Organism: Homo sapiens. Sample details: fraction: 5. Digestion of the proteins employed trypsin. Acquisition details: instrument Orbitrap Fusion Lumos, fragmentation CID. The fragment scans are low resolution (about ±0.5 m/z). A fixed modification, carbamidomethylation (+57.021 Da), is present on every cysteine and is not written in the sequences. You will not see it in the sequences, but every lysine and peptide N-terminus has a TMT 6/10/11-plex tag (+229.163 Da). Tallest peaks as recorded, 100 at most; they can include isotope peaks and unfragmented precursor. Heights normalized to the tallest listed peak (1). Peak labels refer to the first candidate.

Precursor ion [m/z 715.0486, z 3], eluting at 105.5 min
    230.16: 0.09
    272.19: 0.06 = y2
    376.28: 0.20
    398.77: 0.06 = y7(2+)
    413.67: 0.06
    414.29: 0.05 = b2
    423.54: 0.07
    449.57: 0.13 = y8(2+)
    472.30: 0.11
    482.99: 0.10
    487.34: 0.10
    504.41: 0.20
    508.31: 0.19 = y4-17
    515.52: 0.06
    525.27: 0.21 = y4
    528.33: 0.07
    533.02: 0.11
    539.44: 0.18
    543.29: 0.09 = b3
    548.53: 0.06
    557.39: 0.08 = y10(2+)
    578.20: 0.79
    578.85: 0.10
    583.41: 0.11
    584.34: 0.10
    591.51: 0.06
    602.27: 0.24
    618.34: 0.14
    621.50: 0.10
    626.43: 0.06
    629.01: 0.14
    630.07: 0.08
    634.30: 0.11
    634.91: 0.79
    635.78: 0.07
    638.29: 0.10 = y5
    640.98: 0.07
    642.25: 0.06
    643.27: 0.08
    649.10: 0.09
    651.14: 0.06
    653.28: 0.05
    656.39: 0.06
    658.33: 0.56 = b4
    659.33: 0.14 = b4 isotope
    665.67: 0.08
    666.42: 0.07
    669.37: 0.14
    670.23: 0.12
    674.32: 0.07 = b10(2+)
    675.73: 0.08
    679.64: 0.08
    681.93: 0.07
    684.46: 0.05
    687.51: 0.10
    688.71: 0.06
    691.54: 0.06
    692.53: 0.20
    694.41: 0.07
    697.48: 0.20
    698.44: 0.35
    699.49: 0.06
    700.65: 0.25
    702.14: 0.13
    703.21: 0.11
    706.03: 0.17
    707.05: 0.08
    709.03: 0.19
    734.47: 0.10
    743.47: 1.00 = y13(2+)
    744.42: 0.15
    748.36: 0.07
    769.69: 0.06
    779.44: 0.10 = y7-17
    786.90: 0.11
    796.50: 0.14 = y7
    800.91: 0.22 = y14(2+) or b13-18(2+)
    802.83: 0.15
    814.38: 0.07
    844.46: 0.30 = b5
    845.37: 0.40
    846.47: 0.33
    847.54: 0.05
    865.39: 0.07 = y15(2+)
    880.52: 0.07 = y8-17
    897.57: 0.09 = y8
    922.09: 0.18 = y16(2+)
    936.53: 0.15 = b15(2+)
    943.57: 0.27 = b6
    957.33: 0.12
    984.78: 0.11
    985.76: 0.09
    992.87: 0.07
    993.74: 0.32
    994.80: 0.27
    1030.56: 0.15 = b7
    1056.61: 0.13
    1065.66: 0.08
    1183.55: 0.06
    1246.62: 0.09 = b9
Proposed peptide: ALEDWVSSETSALPRPR - 99%
Calculated monoisotopic mass: 2142.1272 Da; Mass error: -1.5 ppm; Explained intensity: 31%; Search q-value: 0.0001